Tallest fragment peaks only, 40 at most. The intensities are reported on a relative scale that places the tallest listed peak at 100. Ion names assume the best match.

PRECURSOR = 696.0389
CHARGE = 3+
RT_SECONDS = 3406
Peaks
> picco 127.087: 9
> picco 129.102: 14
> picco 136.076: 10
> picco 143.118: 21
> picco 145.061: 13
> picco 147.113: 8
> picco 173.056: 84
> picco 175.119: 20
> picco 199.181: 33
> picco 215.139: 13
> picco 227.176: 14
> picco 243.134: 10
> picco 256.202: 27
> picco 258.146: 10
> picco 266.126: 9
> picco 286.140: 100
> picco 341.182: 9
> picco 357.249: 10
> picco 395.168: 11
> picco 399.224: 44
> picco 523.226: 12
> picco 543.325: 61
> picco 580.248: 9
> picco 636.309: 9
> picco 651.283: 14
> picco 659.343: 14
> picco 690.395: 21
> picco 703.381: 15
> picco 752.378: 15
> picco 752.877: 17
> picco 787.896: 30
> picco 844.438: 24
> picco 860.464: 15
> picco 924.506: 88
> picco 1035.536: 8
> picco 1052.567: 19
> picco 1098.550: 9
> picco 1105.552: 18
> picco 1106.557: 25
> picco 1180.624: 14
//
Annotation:
175.119	y1 +R
543.325	y5
690.395	y6 +F
924.506	y8 +PH
1052.567	y9 +Q
1180.624	y10 +Q
659.343	y11 2+ +H
752.378	y13 2+ +GE
787.896	y14 2+ +A
844.438	y15 2+ +L
173.056	b1 +[+43.0058]-E
286.140	b2 +L
399.224	b3 +L
1035.536	y9-NH3
145.061	a1
258.146	a2
199.181	internal-LL-CO
215.139	internal-LT
227.176	internal-LL
266.126	internal-HQ
395.168	internal-EHQ
523.226	internal-EHQQ
752.877	y13 2+ 13C
Sequence: [+43.0058]-ELLLAGEHQQPHFPGLTR (prob. 0.90)
Mass error: +9.2 ppm; Intensity explained: 74%; From protein: Nuclear pore complex protein Nup205 (NUP205, Q92621); Location: 110-127

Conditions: Source organism: Homo sapiens. Sample conditions: clinical group: histologically normal; time: adult; material: monocytes; extract: basic reversed-phase peptide fractionation; method: basic reversed-phase fractionation, LTQ Orbitrap Elite; fraction: 23. Method used for fragmentation: HCD.